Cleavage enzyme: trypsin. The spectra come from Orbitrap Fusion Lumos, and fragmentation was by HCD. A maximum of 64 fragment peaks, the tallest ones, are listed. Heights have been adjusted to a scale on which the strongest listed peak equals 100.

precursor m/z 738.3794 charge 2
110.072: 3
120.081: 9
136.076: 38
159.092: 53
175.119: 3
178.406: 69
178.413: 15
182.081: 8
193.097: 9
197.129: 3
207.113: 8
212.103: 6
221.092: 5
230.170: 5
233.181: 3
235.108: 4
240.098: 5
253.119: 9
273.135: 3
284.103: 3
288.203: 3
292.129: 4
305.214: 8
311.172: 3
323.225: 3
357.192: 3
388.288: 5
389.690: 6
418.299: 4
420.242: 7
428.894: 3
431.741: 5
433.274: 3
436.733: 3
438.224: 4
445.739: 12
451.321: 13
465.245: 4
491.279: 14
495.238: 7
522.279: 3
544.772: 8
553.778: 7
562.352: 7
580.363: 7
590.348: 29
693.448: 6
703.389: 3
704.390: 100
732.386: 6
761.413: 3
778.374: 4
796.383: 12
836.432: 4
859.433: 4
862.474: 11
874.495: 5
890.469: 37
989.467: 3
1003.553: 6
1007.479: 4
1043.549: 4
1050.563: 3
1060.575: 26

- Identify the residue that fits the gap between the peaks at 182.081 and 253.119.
  Between the peaks lies a gap of 71.038, matching alanine (A), for which the residue mass is 71.037.

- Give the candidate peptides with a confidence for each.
  1. [TMTpro]-DAVNWLGYAY (confident, 99%)

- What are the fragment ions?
  b(4) 704.390, immonium W 159.092, immonium Y 136.076, b(5) 890.469, b(3) 590.348, b(7) 1060.575, b(2) 491.279, a(5) 862.474, y(2) 253.119, int(GY-28) 193.097, whole tag 305.214, y(1) 182.081, b(1) 420.242, a(3) 562.352, b(6) 1003.553, int(GY) 221.092, b(7)-17 1043.549, y(2)-18 235.108, int(GYA) 292.129, int(WLG) 357.192

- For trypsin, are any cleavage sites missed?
  No missed sites.